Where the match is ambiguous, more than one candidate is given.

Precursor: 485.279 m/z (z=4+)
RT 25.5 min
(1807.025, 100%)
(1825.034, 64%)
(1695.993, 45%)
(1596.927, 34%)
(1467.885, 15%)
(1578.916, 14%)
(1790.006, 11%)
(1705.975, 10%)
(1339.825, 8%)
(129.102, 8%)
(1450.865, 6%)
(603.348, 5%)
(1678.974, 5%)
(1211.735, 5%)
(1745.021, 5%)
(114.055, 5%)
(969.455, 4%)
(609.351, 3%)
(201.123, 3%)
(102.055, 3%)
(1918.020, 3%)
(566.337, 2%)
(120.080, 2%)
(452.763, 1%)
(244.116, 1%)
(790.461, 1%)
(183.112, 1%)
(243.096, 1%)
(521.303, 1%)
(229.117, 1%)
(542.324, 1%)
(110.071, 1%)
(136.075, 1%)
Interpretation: (ac)-AEVEQKKKRTFRKFT
Reliability: very high
Modified residues: acetylation on the N-terminus
Monoisotopic mass: 1937.0847 Da
Intensity explained: 85%
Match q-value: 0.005
From protein: Small ribosomal subunit protein uS19 (RPS15, Q56K10)
Location: 2-16
Species: Bos taurus
Fragment annotation:
* 542.324 = y8++
* 1211.735 = y9+ +K
* 1339.825 = y10+ +K
* 1467.885 = y11+ +Q
* 1596.927 = y12+ +E
* 1695.993 = y13+ +V
* 1825.034 = y14+ +E
* 114.055 = b1+ +(ac)-A
* 243.096 = b2+ +E
* 102.055 = y1-H2O+
* 1450.865 = y11-NH3+
* 1578.916 = y12-H2O+
* 790.461 = y12-NH3++
* 1678.974 = y13-NH3+
* 1807.025 = y14-H2O+
* 201.123 = internal-EV-CO
* 229.117 = internal-EV
* 120.080 = imm. F

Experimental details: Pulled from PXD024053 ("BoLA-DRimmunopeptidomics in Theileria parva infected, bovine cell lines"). This one is from Bos taurus. The peptides were not produced by a protease digestion step.